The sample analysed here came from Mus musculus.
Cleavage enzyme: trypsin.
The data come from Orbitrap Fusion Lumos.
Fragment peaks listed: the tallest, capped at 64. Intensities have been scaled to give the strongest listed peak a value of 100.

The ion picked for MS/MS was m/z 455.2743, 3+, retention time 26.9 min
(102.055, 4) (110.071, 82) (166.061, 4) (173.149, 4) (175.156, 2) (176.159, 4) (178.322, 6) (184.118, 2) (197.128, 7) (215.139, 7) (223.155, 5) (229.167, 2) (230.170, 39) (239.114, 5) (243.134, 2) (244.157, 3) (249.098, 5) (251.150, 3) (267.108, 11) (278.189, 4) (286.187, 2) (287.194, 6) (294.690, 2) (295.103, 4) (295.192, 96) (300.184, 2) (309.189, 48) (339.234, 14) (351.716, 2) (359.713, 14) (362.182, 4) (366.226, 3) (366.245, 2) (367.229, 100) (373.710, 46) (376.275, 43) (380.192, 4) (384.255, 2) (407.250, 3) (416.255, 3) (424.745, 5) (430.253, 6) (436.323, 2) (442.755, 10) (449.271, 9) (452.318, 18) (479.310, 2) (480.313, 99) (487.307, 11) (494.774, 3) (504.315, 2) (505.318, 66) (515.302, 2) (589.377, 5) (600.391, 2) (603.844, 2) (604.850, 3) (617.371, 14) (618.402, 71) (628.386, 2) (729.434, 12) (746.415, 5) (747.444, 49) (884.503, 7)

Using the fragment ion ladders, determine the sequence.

The precursor has m/z 455.2743 and charge 3+, which gives a neutral mass of 1362.801 Da.

y series | from C-terminus | start H2O + H+ (19.018):
y1 376.275: +357.257 = K(+229.16)
y2 505.318: +129.043 = E
y3 618.402: +113.084 = L/I
y4 747.444: +129.042 = E
y5 884.503: +137.059 = H
From the last y ion to the intact peptide (MH+): 479.31 = maybe H + L/I, after taking off the terminal +229.16; order not shown

From the N-terminus, the b series, with one proton (1.007) as its origin:
b1 367.229: +366.222 = H with the terminal +229.16
b2 480.313: +113.084 = L/I
b3 617.371: +137.058 = H
b4 746.415: +129.044 = E
Interval from the last b ion to the full peptide (MH+ less H2O): 599.38 = a gap, not read here

The matched sequence, [+229.1629]-HIHELEK[+229.1629], has a theoretical mass of 1362.803 Da. The mass differences alone cannot distinguish L from I.

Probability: 0.99
Fragment ions: y1 (376.275) | y2 (505.318) | y3 (618.402) | y4 (747.444) | y5 (884.503) | y5^2 (442.755) | b1 (367.229) | b1^2 (184.118) | b2 (480.313) | b3 (617.371) | b3^2 (309.189) | b4 (746.415) | b4^2 (373.710) | b5^2 (430.253) | b6^2 (494.774) | y2-H2O (487.307) | y2-H2O^2 (244.157) | y3-H2O (600.391) | y4-H2O (729.434) | b3-H2O^2 (300.184) | a1 (339.234) | a2 (452.318) | a3 (589.377) | p-H2O^3 (449.271) | internal-EL-CO (215.139) | internal-IH-CO (223.155) | internal-HE-CO (239.114) | internal-EL (243.134) | internal-HE-H2O (249.098) | internal-IH (251.150) | internal-HE (267.108) | internal-IHE-H2O (362.182) | internal-IHE (380.192) | immonium E (102.055) | immonium H (110.071) | intact tag (230.170)